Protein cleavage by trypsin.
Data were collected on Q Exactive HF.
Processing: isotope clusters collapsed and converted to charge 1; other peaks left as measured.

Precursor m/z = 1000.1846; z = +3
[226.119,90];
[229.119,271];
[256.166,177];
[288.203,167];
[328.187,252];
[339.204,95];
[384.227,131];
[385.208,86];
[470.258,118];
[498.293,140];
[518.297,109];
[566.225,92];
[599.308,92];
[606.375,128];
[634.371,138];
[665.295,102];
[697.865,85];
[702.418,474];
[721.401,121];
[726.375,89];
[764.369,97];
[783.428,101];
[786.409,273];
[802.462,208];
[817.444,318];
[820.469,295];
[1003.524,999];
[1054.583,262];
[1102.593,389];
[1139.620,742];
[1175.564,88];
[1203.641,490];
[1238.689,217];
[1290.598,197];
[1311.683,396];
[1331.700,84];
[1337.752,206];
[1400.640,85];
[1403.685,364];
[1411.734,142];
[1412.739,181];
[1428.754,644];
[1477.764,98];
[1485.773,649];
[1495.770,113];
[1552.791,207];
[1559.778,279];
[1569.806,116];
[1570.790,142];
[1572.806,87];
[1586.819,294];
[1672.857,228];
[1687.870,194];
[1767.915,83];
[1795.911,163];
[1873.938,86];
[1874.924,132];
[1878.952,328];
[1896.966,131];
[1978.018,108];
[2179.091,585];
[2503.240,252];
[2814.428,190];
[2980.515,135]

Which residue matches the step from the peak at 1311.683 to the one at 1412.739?
The interval measures 101.056 and matches threonine (T), residue mass 101.048.

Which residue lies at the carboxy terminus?
R, that is, arginine.

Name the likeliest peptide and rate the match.
1. AIAAGLHSVPHAGETTGPQTVWDALTELR (confidence 0.99)

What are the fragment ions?
226.119 (int. PQ), 256.166 (b3), 288.203 (y2), 384.227 (b5), 518.297 (y4), 606.375 (a7), 634.371 (b7), 697.865 (b15-18^2+), 702.418 (y6), 721.401 (b8), 802.462 (b9-18), 817.444 (y7), 820.469 (b9), 1003.524 (y8), 1054.583 (b11), 1102.593 (y9), 1203.641 (y10), 1311.683 (b14), 1331.700 (y11), 1411.734 (y12-17), 1412.739 (b15), 1428.754 (y12), 1485.773 (y13), 1495.770 (b16-18), 1552.791 (b17-18), 1569.806 (y14-17), 1570.790 (b17), 1586.819 (y14), 1687.870 (y15), 1767.915 (a19), 1795.911 (b19), 1873.938 (y17), 1878.952 (b20-18), 1896.966 (b20), 1978.018 (b21-18), 2179.091 (y20), 2814.428 (y27)

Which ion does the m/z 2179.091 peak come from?
The ion y20 gives the peak at m/z 2179.091; it corresponds to the last 20 residues (PHAGETTGPQTVWDALTELR), charge 1+.

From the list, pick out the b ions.
b3, b5, b7, b8, b9, b11, b14, b15, b17, b19 and b20.

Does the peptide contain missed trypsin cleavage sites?
There are none.

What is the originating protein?
Aminodeoxyfutalosine deaminase (add2, A0ABY3YY86), residues 211 to 239.